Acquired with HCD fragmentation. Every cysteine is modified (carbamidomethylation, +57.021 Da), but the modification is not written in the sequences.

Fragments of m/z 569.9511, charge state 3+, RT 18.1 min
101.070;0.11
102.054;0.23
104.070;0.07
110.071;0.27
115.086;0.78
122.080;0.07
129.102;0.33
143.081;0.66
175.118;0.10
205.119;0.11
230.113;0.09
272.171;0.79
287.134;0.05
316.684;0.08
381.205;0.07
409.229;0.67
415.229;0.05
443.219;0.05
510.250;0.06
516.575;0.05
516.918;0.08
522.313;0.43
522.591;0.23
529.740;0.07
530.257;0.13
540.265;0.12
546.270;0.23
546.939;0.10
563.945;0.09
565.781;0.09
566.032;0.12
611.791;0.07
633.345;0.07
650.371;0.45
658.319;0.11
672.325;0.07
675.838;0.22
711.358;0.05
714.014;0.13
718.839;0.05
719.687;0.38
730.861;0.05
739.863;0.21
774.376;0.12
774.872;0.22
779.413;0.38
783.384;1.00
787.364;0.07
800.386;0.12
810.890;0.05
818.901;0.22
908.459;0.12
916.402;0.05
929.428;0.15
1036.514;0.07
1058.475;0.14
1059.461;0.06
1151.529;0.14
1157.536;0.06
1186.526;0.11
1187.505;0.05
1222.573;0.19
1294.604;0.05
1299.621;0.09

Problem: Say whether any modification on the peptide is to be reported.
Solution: No modification to report.

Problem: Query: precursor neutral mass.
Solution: The value is 1706.831 Da, the product of (m/z − 1.00728) and 3.

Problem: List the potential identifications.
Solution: AASGAKADQEEQIHPR
Probability correct: 0.99
Alternatives: nothing close

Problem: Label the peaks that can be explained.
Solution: 101.07 imm. Q | 102.05 imm. E | 110.07 imm. H | 115.09 a2 | 143.08 b2 | 175.12 y1 | 205.12 y3²⁺ | 230.11 b3 | 272.17 y2 | 287.13 b4 | 381.21 y6-H2O²⁺ | 409.23 y3 | 510.25 y8-NH3²⁺ | 522.31 y4 | 522.59 y14³⁺ | 529.74 b11²⁺ | 546.27 y15³⁺ | 563.95 precursor-H2O³⁺ | 611.79 y10²⁺ | 633.35 y5-NH3 | 650.37 y5 | 672.33 b8 | 675.84 y11²⁺ | 711.36 y12²⁺ | 718.84 b14²⁺ | 730.86 y13-H2O²⁺ | 739.86 y13²⁺ | 774.38 y14-H2O²⁺ | 774.87 y14-NH3²⁺ | 779.41 y6 | 783.38 y14²⁺ | 800.39 b9 | 818.90 y15²⁺ | 908.46 y7 | 929.43 b10 | 1036.51 y8 | 1058.48 b11 | 1151.53 y9 | 1186.53 b12 | 1222.57 y10 | 1299.62 b13